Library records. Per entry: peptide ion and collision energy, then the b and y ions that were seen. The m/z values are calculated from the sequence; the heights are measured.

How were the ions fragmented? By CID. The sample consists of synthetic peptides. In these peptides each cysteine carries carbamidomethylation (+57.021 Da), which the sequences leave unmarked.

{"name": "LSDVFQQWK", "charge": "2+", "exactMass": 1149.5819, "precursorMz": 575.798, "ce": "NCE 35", "peak_mz": [201.12,295.16,316.15,333.19,415.22,418.23,461.25,475.74,562.29,589.31,690.35,736.38,818.40,835.45,950.47,1004.48,1037.51], "intensity": [9,1,22,15,20,1,16,6,12,25,9,100,10,20,52,13,13], "assignment": ["b2","y4^2+","b3","y2","b4","y6^2+","y3","y7^2+","b5","y4","b6","y5","b7","y6","y7","b8","y8"]}

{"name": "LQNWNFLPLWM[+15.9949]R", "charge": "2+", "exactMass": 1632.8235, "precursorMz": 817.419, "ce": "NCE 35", "peak_mz": [242.15,322.15,356.19,416.23,508.23,542.27,621.32,656.32,696.85,718.37,760.88,803.38,831.45,916.47,978.52,1013.52,1092.57,1126.60,1278.65,1312.68,1392.69,1459.72], "intensity": [2,4,2,1,6,3,2,3,5,100,3,8,21,23,10,1,13,4,4,3,8,2], "assignment": ["b2","y2","b3","y6^2+","y3","b4","y4","b5","y10^2+","y5","y11^2+","b6","y6","b7","y7","b8","y8","b9","y9","b10","y10","b11"]}

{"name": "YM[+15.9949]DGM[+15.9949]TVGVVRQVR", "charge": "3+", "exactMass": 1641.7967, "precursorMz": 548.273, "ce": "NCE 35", "peak_mz": [175.12,274.19,279.68,311.11,329.21,402.25,407.26,426.13,456.79,483.15,507.31,558.35,580.83,609.34,621.29,630.19,666.86,685.32,731.24,734.85,740.37,756.48,813.51,830.31,887.33,986.40,1085.46,1160.66], "intensity": [1,1,1,9,2,1,5,3,1,1,4,1,2,17,1,1,100,1,1,1,12,1,1,1,1,1,1,1], "assignment": ["y1","y2","y4^2+","b2","y5^2+","y3","y7^2+","b3","y8^2+","b4","y9^2+","y4","y10^2+","y11^2+","b11^2+","b5","y12^2+","b12^2+","b6","b13^2+","y13^2+","y6","y7","b7","b8","b9","b10","y10"]}

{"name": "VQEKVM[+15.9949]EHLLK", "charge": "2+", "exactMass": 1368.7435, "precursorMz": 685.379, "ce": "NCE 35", "peak_mz": [228.13,260.20,357.18,373.28,443.25,485.27,499.24,507.29,510.34,555.78,571.82,584.34,612.33,635.84,639.38,731.38,786.42,860.42,885.49,997.48,1013.58,1110.56,1142.62,1223.65], "intensity": [27,23,31,40,25,31,26,16,58,84,59,52,100,54,54,8,50,43,87,33,43,67,60,31], "assignment": ["b2","y2","b3","y3","y7^2+","b4","b8^2+","y8^2+","y4","b9^2+","y9^2+","b5","b10^2+","y10^2+","y5","b6","y6","b7","y7","b8","y8","b9","y9","b10"]}

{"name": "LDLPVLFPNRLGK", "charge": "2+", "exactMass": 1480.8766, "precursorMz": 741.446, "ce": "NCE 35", "peak_mz": [229.12,317.22,342.20,342.71,416.25,439.26,472.79,473.32,522.32,538.32,570.85,583.34,587.36,627.39,651.41,668.39,684.42,798.48,831.48,895.53,944.57,1009.57,1043.64,1140.69,1165.67,1253.77,1278.76,1335.78,1368.80], "intensity": [1,1,1,1,1,1,2,2,1,6,43,1,1,100,4,2,42,5,29,1,15,1,3,9,1,1,2,1,1], "assignment": ["b2","y3","b3","y6^2+","y7^2+","b4","y8^2+","y4","y9^2+","b5","y10^2+","b10^2+","y5","y11^2+","b6","b12^2+","y6","b7","y7","b8","y8","b9","y9","y10","b10","y11","b11","b12","y12"]}

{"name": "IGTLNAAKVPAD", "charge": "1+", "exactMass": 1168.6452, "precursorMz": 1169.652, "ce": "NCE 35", "peak_mz": [385.24,401.20,499.29,529.30,570.32,600.34,641.36,671.37,769.46,785.42,868.53,898.50,965.58,999.55,1036.61], "intensity": [1,1,1,1,1,1,4,1,10,1,100,1,2,1,10], "assignment": ["b4","y4","b5","y5","b6","y6","b7","y7","b8","y8","b9","y9","b10","y10","b11"]}

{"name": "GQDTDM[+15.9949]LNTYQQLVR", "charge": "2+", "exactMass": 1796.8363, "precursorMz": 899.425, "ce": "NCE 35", "peak_mz": [274.19,301.11,387.27,402.16,454.25,515.33,517.19,567.82,641.33,643.39,664.22,698.85,749.37,777.31,806.45,806.89,870.91,891.35,907.50,992.40,1021.54,1134.63,1155.46,1281.66,1283.52,1396.69,1411.58,1497.74,1524.66,1612.76,1623.73], "intensity": [12,2,24,5,3,46,7,4,1,60,10,3,13,26,68,68,100,46,54,11,99,39,17,30,18,22,11,7,15,7,26], "assignment": ["y2","b3","y3","b4","y7^2+","y4","b5","y9^2+","y10^2+","y5","b6","y11^2+","y12^2+","b7","y6","y13^2+","y14^2+","b8","y7","b9","y8","y9","b10","y10","b11","y11","b12","y12","b13","y13","b14"]}

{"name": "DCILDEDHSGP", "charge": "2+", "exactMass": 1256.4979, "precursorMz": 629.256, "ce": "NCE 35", "peak_mz": [260.12,276.06,321.13,389.15,397.18,491.73,499.70,502.23,512.21,543.21,617.26,641.25,746.30,756.28,861.33,869.36,982.45,998.39,1085.42,1142.44,1142.48], "intensity": [2,15,6,61,14,12,14,49,47,12,50,27,17,100,11,95,39,18,6,17,17], "assignment": ["y3","b2","y6^2+","b3","y4","y9^2+","b8^2+","b4","y5","b9^2+","b5","y6","b6","y7","b7","y8","y9","b8","b9","b10","y10"]}